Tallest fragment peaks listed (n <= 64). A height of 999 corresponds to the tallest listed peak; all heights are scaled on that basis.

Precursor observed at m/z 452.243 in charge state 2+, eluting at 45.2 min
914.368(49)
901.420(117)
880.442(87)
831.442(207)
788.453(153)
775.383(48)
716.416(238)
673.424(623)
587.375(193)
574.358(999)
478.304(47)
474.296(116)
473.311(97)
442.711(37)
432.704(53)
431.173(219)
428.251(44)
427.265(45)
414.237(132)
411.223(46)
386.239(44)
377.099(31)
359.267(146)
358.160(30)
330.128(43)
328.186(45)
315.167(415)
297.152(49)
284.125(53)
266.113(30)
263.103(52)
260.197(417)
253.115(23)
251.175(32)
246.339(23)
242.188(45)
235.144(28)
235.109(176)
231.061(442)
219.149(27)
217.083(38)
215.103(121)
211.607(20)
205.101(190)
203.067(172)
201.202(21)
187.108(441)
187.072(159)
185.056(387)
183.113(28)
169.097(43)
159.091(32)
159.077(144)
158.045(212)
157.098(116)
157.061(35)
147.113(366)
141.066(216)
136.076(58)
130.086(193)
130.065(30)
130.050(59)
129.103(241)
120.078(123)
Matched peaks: y1-H2O (129.103) | y1-NH3 (130.086) | y1 (147.113) | int. DV-CO (187.108) | a2 (203.067) | int. DV (215.103) | b2 (231.061) | y2-H2O (242.188) | y2 (260.197) | int. VTN (315.167) | b3 (330.128) | y3 (359.267) | int. VTNV (414.237) | int. TNVL (428.251) | b4 (431.173) | y4 (473.311) | y5 (574.358) | y6 (673.424) | y7 (788.453)
Top candidate: N(+0.98)DVTNVLK
Conf.: secure, 99%
Modifications: deamidation on N1
Calculated mass: 902.4709 Da
Matched intensity: 58%
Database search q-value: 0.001
Species: Plasmodium falciparum

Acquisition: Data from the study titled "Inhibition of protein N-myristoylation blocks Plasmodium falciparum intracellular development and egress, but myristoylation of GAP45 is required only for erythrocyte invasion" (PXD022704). Species of origin: Plasmodium falciparum 3D7. Saponin-lysed parasites; YnMyr-labelled proteins clicked to AzTB biotin, neutravidin-enriched, reduced, alkylated, on-bead trypsin digested, StageTip desalted; nanoLC C18 50 cm, Q Exactive DDA HCD, label-free quantification. Sample conditions: strain: 3D7; material: schizont-stage parasites (saponin-lysed infected erythrocytes); treatment: vehicle (DMSO); time: 11 hours labelling, 34 to 45 hours post-invasion; medium: RPMI 1640 with Albumax II; extract: YnMyr-labelled proteins, neutravidin enriched. Protease: trypsin. Instrument used: Q Exactive.